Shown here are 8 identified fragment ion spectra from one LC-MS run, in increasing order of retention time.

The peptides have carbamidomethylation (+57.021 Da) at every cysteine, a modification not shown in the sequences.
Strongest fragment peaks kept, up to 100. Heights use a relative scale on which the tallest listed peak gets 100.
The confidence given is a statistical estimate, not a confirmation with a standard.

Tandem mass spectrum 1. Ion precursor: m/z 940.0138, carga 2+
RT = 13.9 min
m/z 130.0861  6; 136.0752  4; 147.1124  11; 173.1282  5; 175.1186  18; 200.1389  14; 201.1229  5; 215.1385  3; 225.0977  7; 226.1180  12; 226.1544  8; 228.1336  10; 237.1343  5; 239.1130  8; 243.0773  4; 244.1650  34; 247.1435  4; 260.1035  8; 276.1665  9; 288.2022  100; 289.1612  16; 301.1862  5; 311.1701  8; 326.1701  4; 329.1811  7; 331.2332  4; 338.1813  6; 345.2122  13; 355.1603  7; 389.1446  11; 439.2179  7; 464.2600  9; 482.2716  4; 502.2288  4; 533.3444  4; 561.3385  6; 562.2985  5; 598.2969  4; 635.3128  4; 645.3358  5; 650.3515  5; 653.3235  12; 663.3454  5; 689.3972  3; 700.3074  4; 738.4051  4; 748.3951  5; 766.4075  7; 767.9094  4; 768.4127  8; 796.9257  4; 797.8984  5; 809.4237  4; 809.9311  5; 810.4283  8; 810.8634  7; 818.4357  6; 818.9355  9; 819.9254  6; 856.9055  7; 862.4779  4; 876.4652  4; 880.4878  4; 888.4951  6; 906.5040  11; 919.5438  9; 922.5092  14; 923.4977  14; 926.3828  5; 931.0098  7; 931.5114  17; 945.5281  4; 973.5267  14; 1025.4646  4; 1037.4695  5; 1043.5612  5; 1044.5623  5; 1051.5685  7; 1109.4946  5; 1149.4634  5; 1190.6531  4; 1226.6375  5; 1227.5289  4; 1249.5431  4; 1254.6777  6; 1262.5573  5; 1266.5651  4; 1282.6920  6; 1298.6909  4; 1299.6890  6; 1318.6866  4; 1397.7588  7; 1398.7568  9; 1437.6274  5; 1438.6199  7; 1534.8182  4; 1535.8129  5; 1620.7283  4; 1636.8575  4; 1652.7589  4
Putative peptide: KLYGVQFHPEVVHTPK (high, 99%)
Mods: none
From protein: GMP synthase [glutamine-hydrolyzing] (guaA, A3DCD4)
Organism: Acetivibrio thermocellus
Stretches of unproven order: K1-V5, P9-V11
Peak assignments: 130.0861: y1-NH3, 136.0752: Imm-Y, 147.1124: y1, 226.1544: y2-H2O, 244.1650: y2, 326.1701: PEV internal, 338.1813: VHT internal, 345.2122: y3, 464.2600: y4-H2O, 482.2716: y4, 533.3444: a5, 561.3385: b5, 562.2985: PEVVH internal, 663.3454: PEVVHT internal, 689.3972: b6, 767.9094: b13++, 809.4237: b14-H2O++, 809.9311: b14-H2O++ isotope, 810.4283: b14-H2O++ 2nd isotope, 818.4357: b14++, 818.9355: b14++ isotope, 888.4951: y8-H2O, 906.5040: y8, 931.0098: prec-H2O++, 945.5281: a8, 973.5267: b8, 1043.5612: y9, 1044.5623: y9 isotope, 1298.6909: b11, 1299.6890: b11 isotope, 1318.6866: y11, 1397.7588: b12, 1398.7568: b12 isotope, 1534.8182: b13, 1535.8129: b13 isotope

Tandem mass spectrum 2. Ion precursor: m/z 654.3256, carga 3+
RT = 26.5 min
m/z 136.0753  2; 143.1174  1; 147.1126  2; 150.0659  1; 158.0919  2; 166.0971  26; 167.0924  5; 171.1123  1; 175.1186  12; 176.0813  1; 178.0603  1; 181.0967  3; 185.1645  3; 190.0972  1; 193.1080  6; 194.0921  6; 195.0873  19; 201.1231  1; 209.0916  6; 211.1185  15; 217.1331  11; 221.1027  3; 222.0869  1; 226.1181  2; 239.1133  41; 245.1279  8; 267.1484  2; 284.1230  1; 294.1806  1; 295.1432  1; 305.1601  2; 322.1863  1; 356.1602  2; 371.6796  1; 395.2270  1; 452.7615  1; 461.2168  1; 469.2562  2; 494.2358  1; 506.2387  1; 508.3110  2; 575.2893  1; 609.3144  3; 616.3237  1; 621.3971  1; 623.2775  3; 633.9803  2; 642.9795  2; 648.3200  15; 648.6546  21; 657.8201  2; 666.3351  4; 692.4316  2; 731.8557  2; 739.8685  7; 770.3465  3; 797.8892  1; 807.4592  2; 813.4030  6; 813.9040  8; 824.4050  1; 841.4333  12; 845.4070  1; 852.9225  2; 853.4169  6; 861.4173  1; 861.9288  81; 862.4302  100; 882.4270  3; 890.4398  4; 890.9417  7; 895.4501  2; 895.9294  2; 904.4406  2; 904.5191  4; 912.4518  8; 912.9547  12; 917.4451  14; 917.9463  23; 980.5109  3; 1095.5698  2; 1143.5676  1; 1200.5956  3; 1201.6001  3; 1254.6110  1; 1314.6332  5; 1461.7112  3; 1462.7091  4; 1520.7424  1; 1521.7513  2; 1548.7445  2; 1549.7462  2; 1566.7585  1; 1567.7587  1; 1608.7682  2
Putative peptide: HTPFFNGYRPQFFFR (high, 99%)
Mods: none
From protein: Elongation factor Tu (tuf, L7VVM9)
Organism: Thermoclostridium stercorarium
Stretches of unproven order: G7-R9, P10-Q11
Peak assignments: 136.0753: Imm-Y, 158.0919: y1-NH3, 175.1186: y1, 211.1185: a2, 217.1331: PF-CO internal, 221.1027: b2-H2O, 226.1181: PQ internal, 239.1133: b2, 245.1279: PF internal, 267.1484: FF-CO internal, 295.1432: FF internal, 305.1601: y2-NH3, 322.1863: y2, 469.2562: y3, 506.2387: PFFN internal, 609.3144: y9++, 616.3237: y4, 648.3200: prec-H2O+++, 648.6546: prec-NH3+++, 657.8201: y10-NH3++, 666.3351: y10++, 739.8685: y11++, 813.4030: y12++, 813.9040: y12++ isotope, 824.4050: y6-NH3, 841.4333: y6, 853.4169: y13-NH3++, 861.9288: y13++, 862.4302: y13++ isotope, 912.4518: y14++, 912.9547: y14++ isotope, 980.5109: y7-NH3, 1143.5676: y8-NH3, 1200.5956: y9-NH3, 1201.6001: y9-NH3 isotope, 1314.6332: y10-NH3, 1461.7112: y11-NH3, 1462.7091: y11-NH3 isotope, 1608.7682: y12-NH3

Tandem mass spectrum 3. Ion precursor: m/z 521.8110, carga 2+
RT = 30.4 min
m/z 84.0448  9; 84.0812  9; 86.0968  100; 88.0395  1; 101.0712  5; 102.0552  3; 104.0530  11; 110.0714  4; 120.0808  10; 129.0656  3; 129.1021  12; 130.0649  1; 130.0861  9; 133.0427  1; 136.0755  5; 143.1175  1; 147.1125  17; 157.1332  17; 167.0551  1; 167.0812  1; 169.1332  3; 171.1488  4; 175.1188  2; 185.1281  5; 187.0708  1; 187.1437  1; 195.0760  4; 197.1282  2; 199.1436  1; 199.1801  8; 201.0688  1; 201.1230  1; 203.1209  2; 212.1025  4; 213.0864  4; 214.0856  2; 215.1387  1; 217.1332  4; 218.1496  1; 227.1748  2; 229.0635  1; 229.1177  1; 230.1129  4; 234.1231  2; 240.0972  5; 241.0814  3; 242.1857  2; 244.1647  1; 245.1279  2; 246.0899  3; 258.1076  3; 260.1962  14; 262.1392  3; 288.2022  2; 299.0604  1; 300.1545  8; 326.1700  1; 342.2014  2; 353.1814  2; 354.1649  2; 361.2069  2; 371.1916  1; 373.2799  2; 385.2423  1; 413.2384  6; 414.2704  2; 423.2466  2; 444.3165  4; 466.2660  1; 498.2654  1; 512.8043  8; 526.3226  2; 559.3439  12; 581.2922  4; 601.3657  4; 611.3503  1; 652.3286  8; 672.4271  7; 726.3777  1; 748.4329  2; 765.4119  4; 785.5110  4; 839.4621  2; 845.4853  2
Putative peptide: QELIDAILK (high, 99%)
Mods: none
From protein: Transcription termination factor Rho (rho, B5Y8S3)
Organism: Coprothermobacter proteolyticus
Stretches of unproven order: Q1-E2
Peak assignments: 84.0448: Imm-E-H2O, 84.0812: Imm-K-NH3, 86.0968: Imm-L/I, 88.0395: Imm-D, 101.0712: a1, 102.0552: Imm-E, 129.1021: y1-H2O, 130.0861: y1-NH3, 147.1125: y1, 187.0708: DA internal, 199.1801: LI-CO internal, 201.1230: ID-CO internal, 227.1748: LI internal, 229.1177: ID internal, 230.1129: a2, 240.0972: b2-H2O, 241.0814: b2-NH3, 242.1857: y2-H2O, 258.1076: b2, 260.1962: y2, 300.1545: IDA internal, 342.2014: LID internal, 353.1814: b3-H2O, 354.1649: b3-NH3, 371.1916: b3, 373.2799: y3, 413.2384: LIDA internal, 444.3165: y4, 466.2660: b4-H2O, 512.8043: prec-H2O++, 559.3439: y5, 581.2922: b5-H2O, 652.3286: b6-H2O, 672.4271: y6, 765.4119: b7-H2O, 785.5110: y7
Likely co-fragmented peptide: ALMNFM[Oxidation]LDLHVDK [z=3] - 185.1281: b2, 262.1392: y2, 361.2069: y3, 498.2654: y4, 611.3503: y5, 726.3777: y6, 839.4621: y7

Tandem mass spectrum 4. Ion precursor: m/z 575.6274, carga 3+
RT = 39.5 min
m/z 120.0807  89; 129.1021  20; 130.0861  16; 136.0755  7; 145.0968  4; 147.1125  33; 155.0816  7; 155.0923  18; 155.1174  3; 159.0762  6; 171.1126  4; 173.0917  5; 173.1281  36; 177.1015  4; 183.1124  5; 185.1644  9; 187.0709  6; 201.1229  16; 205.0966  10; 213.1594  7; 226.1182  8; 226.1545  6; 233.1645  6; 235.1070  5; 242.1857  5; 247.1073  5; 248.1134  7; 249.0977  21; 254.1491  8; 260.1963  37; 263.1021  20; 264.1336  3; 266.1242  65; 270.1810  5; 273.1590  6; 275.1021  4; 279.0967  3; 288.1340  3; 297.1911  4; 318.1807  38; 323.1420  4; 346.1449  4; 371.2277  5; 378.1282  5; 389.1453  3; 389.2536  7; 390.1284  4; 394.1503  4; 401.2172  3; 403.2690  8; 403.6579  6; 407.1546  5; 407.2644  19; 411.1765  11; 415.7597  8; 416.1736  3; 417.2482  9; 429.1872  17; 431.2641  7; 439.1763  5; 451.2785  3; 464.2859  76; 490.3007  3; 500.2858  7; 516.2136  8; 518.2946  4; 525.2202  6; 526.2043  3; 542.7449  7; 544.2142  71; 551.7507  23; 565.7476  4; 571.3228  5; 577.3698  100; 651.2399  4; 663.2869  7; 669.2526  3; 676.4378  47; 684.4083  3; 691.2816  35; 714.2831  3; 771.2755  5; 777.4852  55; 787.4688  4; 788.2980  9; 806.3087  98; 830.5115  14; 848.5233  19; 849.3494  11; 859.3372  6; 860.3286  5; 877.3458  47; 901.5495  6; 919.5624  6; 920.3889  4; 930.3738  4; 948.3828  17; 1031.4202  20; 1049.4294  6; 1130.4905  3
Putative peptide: HQYDFDAATVIGFLK (high, 99%)
Mods: none
From protein: Xylose isomerase (xylA2, L7VN56)
Organism: Thermoclostridium stercorarium
Stretches of unproven order: H1-Q2
Peak assignments: 120.0807: Imm-F, 129.1021: y1-H2O, 130.0861: y1-NH3, 136.0755: Imm-Y, 145.0968: AT-CO internal, 147.1125: y1, 155.0816: AT-H2O internal, 159.0762: DA-CO internal, 171.1126: IG internal, 173.0917: AT internal, 173.1281: TV-CO internal, 177.1015: GF-CO internal, 183.1124: TV-H2O internal, 185.1644: VI-CO internal, 187.0709: DA internal, 201.1229: TV internal, 205.0966: GF internal, 213.1594: VI internal, 235.1070: DF-CO internal, 242.1857: y2-H2O, 248.1134: b2-H2O, 249.0977: b2-NH3, 260.1963: y2, 263.1021: DF internal, 266.1242: b2, 270.1810: VIG internal, 279.0967: YD internal, 318.1807: IGF internal, 346.1449: b5++, 371.2277: TVIG internal, 378.1282: DFD internal, 389.2536: y3-H2O, 403.6579: b6++, 407.1546: QYD internal, 407.2644: y3, 411.1765: b3-H2O, 415.7597: y8-H2O++, 417.2482: VIGF internal, 429.1872: b3, 431.2641: IGFL internal, 439.1763: b7++, 451.2785: y9-H2O++, 464.2859: y4, 516.2136: b9-H2O++, 525.2202: b9++, 526.2043: b4-H2O, 544.2142: b4, 565.7476: b10-H2O++, 577.3698: y5, 663.2869: a5, 676.4378: y6, 691.2816: b5, 777.4852: y7, 788.2980: b6-H2O, 806.3087: b6, 830.5115: y8-H2O, 848.5233: y8, 849.3494: a7, 859.3372: b7-H2O, 877.3458: b7, 901.5495: y9-H2O, 919.5624: y9, 920.3889: a8, 930.3738: b8-H2O, 948.3828: b8, 1031.4202: b9-H2O, 1049.4294: b9, 1130.4905: b10-H2O

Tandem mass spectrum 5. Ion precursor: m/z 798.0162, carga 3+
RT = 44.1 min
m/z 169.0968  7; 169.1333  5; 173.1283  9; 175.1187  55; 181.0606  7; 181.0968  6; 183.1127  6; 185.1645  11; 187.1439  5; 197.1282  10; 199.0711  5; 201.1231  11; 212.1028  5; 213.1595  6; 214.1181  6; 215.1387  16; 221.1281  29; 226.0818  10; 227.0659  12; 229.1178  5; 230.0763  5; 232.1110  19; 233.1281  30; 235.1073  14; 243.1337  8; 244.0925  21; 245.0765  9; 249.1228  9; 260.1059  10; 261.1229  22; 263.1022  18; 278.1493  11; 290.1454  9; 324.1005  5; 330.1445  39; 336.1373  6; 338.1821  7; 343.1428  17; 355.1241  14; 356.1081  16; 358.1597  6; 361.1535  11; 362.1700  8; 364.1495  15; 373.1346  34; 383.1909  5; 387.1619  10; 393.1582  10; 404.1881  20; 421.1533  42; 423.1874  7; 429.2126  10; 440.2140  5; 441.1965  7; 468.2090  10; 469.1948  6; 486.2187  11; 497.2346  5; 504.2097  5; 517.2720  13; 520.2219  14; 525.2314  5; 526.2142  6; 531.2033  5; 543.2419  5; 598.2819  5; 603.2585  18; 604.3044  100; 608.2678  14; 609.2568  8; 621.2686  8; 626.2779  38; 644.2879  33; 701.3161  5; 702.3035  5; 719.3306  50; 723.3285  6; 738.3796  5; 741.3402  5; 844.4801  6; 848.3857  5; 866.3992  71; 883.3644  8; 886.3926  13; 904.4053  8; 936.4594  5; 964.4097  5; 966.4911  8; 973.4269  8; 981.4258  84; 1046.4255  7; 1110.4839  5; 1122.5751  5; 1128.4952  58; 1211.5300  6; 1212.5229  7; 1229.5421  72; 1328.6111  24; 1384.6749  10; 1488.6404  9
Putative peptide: QDEIGTPYCVTFDFDSLNDR (high, 99%)
Mods: only the fixed ones
From protein: Glycine--tRNA ligase (glyQS, A3DF15)
Organism: Acetivibrio thermocellus
Stretches of unproven order: Q1-D2
Peak assignments: 173.1283: VT-CO internal, 175.1187: y1, 183.1127: VT-H2O internal, 201.1231: VT internal, 215.1387: EI-CO internal, 221.1281: TF-CO internal, 226.0818: b2-H2O, 227.0659: b2-NH3, 230.0763: ND internal, 232.1110: CV-CO internal, 233.1281: PY-CO internal, 235.1073: FD-CO internal, 243.1337: EI internal, 244.0925: b2, 245.0765: DE internal, 249.1228: TF internal, 260.1059: CV internal, 261.1229: PY internal, 263.1022: FD internal, 290.1454: y2, 324.1005: YC internal, 343.1428: CVT-H2O internal, 355.1241: b3-H2O, 356.1081: b3-NH3, 358.1597: DEI internal, 361.1535: CVT internal, 362.1700: TPY internal, 364.1495: TFD internal, 373.1346: b3, 387.1619: y3-NH3, 404.1881: y3, 421.1533: PYC internal, 468.2090: b4-H2O, 469.1948: b4-NH3, 486.2187: b4, 517.2720: y4, 520.2219: PYCV internal, 525.2314: b5-H2O, 526.2142: b5-NH3, 543.2419: b5, 604.3044: y5, 621.2686: PYCVT internal, 626.2779: b6-H2O, 644.2879: b6, 701.3161: y6-H2O, 702.3035: y6-NH3, 719.3306: y6, 723.3285: b7-H2O, 741.3402: b7, 848.3857: y7-H2O, 866.3992: y7, 886.3926: b8-H2O, 904.4053: b8, 981.4258: y8, 1046.4255: b9-H2O, 1110.4839: y9-H2O, 1128.4952: y9, 1211.5300: y10-H2O, 1212.5229: y10-NH3, 1229.5421: y10, 1328.6111: y11, 1488.6404: y12

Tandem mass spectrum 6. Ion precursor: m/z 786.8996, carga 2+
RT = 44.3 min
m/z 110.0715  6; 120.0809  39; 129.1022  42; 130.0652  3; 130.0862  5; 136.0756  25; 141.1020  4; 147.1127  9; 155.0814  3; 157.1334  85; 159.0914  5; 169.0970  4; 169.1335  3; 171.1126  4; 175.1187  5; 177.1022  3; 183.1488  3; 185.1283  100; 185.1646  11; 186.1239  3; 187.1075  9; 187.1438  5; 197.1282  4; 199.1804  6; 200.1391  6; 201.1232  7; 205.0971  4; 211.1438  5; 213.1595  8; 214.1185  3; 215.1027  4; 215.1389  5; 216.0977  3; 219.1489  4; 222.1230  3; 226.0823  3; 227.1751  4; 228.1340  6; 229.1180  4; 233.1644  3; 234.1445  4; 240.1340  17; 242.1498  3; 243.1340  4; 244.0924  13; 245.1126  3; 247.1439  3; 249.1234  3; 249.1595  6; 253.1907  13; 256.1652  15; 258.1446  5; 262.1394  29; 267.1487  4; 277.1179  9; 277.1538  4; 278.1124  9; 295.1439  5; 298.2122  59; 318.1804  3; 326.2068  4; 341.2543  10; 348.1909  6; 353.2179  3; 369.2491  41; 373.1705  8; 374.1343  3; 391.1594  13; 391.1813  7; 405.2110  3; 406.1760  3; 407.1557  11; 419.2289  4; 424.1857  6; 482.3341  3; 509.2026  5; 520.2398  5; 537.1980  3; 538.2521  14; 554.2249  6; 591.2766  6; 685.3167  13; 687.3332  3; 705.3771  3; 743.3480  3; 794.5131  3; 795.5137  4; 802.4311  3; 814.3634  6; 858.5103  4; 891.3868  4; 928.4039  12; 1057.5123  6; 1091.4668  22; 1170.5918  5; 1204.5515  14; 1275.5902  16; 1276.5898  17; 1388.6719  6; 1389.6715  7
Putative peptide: AIIALYNEFFEKD (high, 99%)
Mods: none
From protein: Aspartokinase (lysC, L7VND7)
Organism: Thermoclostridium stercorarium
Stretches of unproven order: A1-I2, K12-D13
Peak assignments: 120.0809: Imm-F, 136.0756: Imm-Y, 157.1334: a2, 185.1283: b2, 199.1804: II-CO internal, 216.0977: NE-CO internal, 226.0823: NE-H2O internal, 227.1751: II internal, 240.1340: EK-H2O internal, 244.0924: NE internal, 245.1126: y2-NH3, 249.1234: EF-CO internal, 249.1595: LY-CO internal, 258.1446: EK internal, 262.1394: y2, 267.1487: FF-CO internal, 277.1179: EF internal, 277.1538: LY internal, 278.1124: YN internal, 295.1439: FF internal, 298.2122: b3, 341.2543: a4, 348.1909: ALY internal, 369.2491: b4, 373.1705: y3-H2O, 391.1594: NEF internal, 391.1813: y3, 405.2110: FEK internal, 406.1760: EFF-H2O internal, 407.1557: YNE internal, 424.1857: EFF internal, 482.3341: b5, 520.2398: y4-H2O, 538.2521: y4, 554.2249: YNEF internal, 685.3167: y5, 814.3634: y6, 928.4039: y7, 1091.4668: y8, 1204.5515: y9, 1275.5902: y10, 1276.5898: y10 isotope, 1388.6719: y11, 1389.6715: y11 isotope

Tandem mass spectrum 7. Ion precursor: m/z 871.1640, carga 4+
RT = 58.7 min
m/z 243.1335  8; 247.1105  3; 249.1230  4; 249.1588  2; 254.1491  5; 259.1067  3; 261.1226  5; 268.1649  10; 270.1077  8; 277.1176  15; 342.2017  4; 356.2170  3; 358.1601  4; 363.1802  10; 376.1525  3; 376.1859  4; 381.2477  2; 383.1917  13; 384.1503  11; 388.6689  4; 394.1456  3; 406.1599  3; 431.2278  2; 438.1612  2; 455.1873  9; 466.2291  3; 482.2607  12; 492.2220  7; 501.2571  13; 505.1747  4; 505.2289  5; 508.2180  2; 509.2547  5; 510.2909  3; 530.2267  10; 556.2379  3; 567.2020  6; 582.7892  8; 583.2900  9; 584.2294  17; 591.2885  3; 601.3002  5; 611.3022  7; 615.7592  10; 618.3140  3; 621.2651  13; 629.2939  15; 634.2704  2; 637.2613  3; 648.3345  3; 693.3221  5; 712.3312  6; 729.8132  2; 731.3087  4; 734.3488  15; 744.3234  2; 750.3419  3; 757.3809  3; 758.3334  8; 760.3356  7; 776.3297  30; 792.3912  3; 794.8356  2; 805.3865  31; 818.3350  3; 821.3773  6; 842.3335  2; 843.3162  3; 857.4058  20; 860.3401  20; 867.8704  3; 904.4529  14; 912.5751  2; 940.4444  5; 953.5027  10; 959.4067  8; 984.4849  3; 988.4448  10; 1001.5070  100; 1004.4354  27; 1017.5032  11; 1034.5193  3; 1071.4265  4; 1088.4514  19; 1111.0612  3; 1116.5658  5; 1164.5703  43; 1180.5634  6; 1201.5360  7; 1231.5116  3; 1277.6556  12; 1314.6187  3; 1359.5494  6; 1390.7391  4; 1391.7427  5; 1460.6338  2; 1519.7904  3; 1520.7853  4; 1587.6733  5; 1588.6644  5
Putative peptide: LDPGVEM[Oxidation]VM[Oxidation]PGDNAEFEVELIYPVALEEGMR (high, 98%)
Mods: oxidation on M7 and oxidation on M9
From protein: Elongation factor Tu (tuf, B5Y989)
Organism: Coprothermobacter proteolyticus
Stretches of unproven order: L1-G4, P10-E15, F16-V18, G29-R31
Peak assignments: 243.1335: EL internal, 247.1105: M[Oxidation]V internal, 249.1230: EF-CO internal, 254.1491: PGV internal, 259.1067: EF-H2O internal, 261.1226: YP internal, 268.1649: PVA internal, 270.1077: DPG internal, 277.1176: EF internal, 342.2017: VEL internal, 356.2170: ELI internal, 358.1601: EVE internal, 363.1802: y3, 376.1525: VEM[Oxidation] internal, 376.1859: FEV internal, 381.2477: PVAL internal, 383.1917: b4, 384.1503: PGDN internal, 394.1456: M[Oxidation]VM[Oxidation] internal, 406.1599: EFE internal, 431.2278: YPVA internal, 455.1873: PGDNA internal, 482.2607: b5, 492.2220: y4, 501.2571: y9++, 505.2289: EFEV internal, 510.2909: PVALE internal, 530.2267: PGVEM[Oxidation] internal, 582.7892: y10++, 583.2900: y10++ isotope, 584.2294: PGDNAE internal, 611.3022: b6, 621.2651: y5, 629.2939: PGVEM[Oxidation]V internal, 734.3488: y6, 758.3334: b7, 805.3865: y7, 857.4058: b8, 904.4529: y8, 940.4444: b9-CH4SO, 984.4849: y9-NH3, 1001.5070: y9, 1004.4354: b9, 1164.5703: y10, 1277.6556: y11, 1390.7391: y12, 1391.7427: y12 isotope, 1519.7904: y13, 1520.7853: y13 isotope, 1587.6733: b15, 1588.6644: b15 isotope

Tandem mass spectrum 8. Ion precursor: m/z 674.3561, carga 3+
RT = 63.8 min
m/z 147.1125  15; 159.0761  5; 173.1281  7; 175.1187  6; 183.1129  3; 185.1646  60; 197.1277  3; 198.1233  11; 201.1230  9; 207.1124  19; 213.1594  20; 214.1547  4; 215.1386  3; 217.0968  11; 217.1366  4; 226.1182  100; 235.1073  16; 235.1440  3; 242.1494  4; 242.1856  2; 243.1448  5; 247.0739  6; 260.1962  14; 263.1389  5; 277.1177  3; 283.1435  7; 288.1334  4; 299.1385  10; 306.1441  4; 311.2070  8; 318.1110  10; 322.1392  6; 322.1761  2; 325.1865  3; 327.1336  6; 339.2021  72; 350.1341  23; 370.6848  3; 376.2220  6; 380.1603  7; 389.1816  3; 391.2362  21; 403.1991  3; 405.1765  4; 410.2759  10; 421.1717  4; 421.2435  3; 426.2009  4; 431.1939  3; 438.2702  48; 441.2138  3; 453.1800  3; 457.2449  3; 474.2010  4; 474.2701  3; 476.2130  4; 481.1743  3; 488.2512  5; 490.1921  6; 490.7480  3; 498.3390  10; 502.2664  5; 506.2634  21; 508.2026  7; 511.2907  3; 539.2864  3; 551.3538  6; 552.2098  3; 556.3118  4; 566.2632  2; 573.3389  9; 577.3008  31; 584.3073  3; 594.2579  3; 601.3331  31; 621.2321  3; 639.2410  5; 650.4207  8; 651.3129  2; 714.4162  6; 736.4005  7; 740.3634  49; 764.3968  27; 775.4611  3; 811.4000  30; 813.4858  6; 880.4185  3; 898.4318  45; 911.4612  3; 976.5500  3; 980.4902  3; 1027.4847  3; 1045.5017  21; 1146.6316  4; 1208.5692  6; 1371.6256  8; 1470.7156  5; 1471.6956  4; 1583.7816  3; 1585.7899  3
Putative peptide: LVPQIVYYFSAYADMLK (high, 99%)
Mods: none
From protein: Threonine synthase (Cthe_1381, A3DF84)
Organism: Acetivibrio thermocellus
Stretches of unproven order: L1-V2, P3-Q4
Peak assignments: 147.1125: y1, 159.0761: SA internal, 185.1646: a2, 197.1277: VP internal, 198.1233: PQ-CO internal, 207.1124: FS-CO internal, 213.1594: b2, 214.1547: QI-CO internal, 217.0968: FS-H2O internal, 226.1182: PQ internal, 235.1073: FS internal, 235.1440: VY-CO internal, 242.1494: QI internal, 242.1856: y2-H2O, 247.0739: DM internal, 260.1962: y2, 263.1389: VY internal, 288.1334: FSA-H2O internal, 299.1385: YY-CO internal, 306.1441: FSA internal, 318.1110: ADM internal, 322.1392: SAY internal, 325.1865: VPQ internal, 327.1336: YY internal, 339.2021: PQI internal, 350.1341: YAD internal, 370.6848: y6++, 376.2220: IVY internal, 391.2362: y3, 410.2759: a4, 421.1717: AYAD internal, 421.2435: b4-NH3, 426.2009: VYY internal, 431.1939: ADML internal, 438.2702: b4, 474.2010: YYF internal, 481.1743: YADM internal, 488.2512: y4-H2O, 506.2634: y4, 539.2864: IVYY internal, 551.3538: b5, 577.3008: y5, 601.3331: PQIVY internal, 650.4207: b6, 740.3634: y6, 764.3968: PQIVYY internal, 811.4000: y7, 813.4858: b7, 880.4185: y8-H2O, 898.4318: y8, 976.5500: b8, 1027.4847: y9-H2O, 1045.5017: y9, 1208.5692: y10, 1371.6256: y11, 1583.7816: y13

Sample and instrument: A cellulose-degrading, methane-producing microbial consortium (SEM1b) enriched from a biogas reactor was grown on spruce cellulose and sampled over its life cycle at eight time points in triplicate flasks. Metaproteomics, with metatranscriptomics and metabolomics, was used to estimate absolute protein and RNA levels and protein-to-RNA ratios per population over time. Sample details: organism: SEM1b microbial consortium (Ruminiclostridium thermocellum, Coprothermobacter proteolyticus, Methanothermobacter thermautotrophicus and others); material: cells from culture; medium: spruce cellulose medium; time: 18 h. The protease used was trypsin. The instrument was Q Exactive, and the fragmentation method was HCD.